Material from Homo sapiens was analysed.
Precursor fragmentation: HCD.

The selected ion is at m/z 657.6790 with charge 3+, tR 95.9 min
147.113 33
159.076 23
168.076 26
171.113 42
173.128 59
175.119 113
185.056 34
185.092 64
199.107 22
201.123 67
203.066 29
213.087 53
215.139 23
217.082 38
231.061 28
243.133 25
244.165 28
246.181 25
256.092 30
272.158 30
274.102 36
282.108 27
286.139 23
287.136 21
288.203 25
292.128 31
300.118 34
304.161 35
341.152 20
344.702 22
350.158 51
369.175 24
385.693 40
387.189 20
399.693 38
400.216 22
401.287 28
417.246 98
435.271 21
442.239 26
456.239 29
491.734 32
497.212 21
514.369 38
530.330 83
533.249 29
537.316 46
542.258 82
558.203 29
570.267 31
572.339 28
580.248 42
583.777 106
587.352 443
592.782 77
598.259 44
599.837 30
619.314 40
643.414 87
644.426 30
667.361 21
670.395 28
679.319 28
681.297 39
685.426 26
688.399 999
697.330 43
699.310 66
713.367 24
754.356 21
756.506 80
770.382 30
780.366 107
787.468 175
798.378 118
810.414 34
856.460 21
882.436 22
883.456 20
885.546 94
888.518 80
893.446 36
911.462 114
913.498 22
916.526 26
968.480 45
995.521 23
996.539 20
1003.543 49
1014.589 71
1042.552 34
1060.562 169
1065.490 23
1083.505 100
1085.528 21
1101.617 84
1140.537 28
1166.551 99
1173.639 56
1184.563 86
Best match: TPDFHTVIGDTVTGLLER
How sure: firm, 99%
Modifications: none | Chemical formula: C87H139N23O29 | Mass error: +2.2 ppm | Share of listed intensity explained: 74% | Bonds covered: 14 of 17 | Protein match: Nucleolar protein 11 (NOL11, Q9H8H0) | Protein positions: 426-443 | Precursor neutral mass: 1970.015 Da | Residues the ladder does not order: T1-P2, D3-H5
Assigned peaks: int(TG) (159.076) | a2 (171.113) | int(TV-28) (173.128) | y1 (175.119) | int(PD-28) (185.092) | b2 (199.107) | int(TV) (201.123) | int(PD) (213.087) | int(LE-28) (215.139) | int(DT) (217.082) | int(LE) (243.133) | int(GDT-18) (256.092) | int(GDT) (274.102) | a3 (286.139) | y2-17 (287.136) | y2 (304.161) | b6-18^2 (341.152) | y6^2 (344.702) | b6^2 (350.158) | int(IGDT) (387.189) | b7^2 (399.693) | y3-17 (400.216) | y3 (417.246) | b8^2 (456.239) | int(PDFH) (497.212) | y4 (530.330) | b10-18^2 (533.249) | b10^2 (542.258) | a5 (570.267) | b5-18 (580.248) | b11-18^2 (583.777) | y5 (587.352) | b11^2 (592.782) | b5 (598.259) | y6-18 (670.395) | b6-18 (681.297) | y6 (688.399) | int(PDFHTV) (697.330) | b6 (699.310) | a7 (770.382) | b7-18 (780.366) | y7 (787.468) | b7 (798.378) | y8 (888.518) | b8-18 (893.446) | b8 (911.462) | b9 (968.480) | y9 (1003.543) | y10-18 (1042.552) | y10 (1060.562) | b10-18 (1065.490) | b10 (1083.505) | b11-18 (1166.551) | y11 (1173.639) | b11 (1184.563)